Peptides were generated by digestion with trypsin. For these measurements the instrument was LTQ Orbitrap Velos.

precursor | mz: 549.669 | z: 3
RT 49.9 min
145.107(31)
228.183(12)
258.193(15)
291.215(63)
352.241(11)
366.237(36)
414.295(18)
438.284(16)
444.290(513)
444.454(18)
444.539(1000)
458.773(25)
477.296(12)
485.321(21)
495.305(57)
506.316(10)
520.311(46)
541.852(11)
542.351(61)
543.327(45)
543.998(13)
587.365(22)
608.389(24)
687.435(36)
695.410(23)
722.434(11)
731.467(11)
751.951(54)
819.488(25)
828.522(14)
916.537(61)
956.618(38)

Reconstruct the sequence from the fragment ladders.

Precursor m/z = 549.669, charge = 3+, neutral mass = 1645.985 Da.

From the C-terminus, the y series, with water plus one proton (19.018) as its origin:
y1 291.215: +272.197 = K(+144.10)
y2 438.284: +147.069 = F
y3 495.305: +57.021 = G
y4 608.389: +113.084 = L/I
y5 722.434: +114.045 = N
y6 819.488: +97.054 = P
y7 916.537: +97.049 = P
Mass difference, last y ion to MH+: 730.46 = residues not identified by this step

We read the b series from the N-terminus, starting from a proton (1.007):
b1 258.193: +257.186 = L/I with the terminal +144.10
b 731.467: +473.274 = residues not identified by this step
b 828.522: +97.055 = P

What the steps support is [iTRAQ4plex]-L[473.274]PPNLGFK[iTRAQ4plex]; they leave the rest open. L stands for leucine or isoleucine, which have the same mass.

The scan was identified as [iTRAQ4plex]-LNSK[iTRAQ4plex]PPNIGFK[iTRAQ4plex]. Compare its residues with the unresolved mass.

The gap of 473.274 is NSK[iTRAQ4plex], calculated 473.272.
Peptide mass: 1645.988 Da (calculated).

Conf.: 0.99
Fragment assignments: y1 = 291.215 | y7 = 916.537 | y3 = 495.305 | b7++ = 520.311 | b4++ = 366.237 | cleaved tag = 145.107 | y7++ = 458.773 | y6 = 819.488 | y4 = 608.389 | y10++ = 695.410 | y2 = 438.284 | b1 = 258.193 | b5 = 828.522 | precursor-NH3+++ = 543.998 | y3-H2O = 477.296 | y5 = 722.434 | b4 = 731.467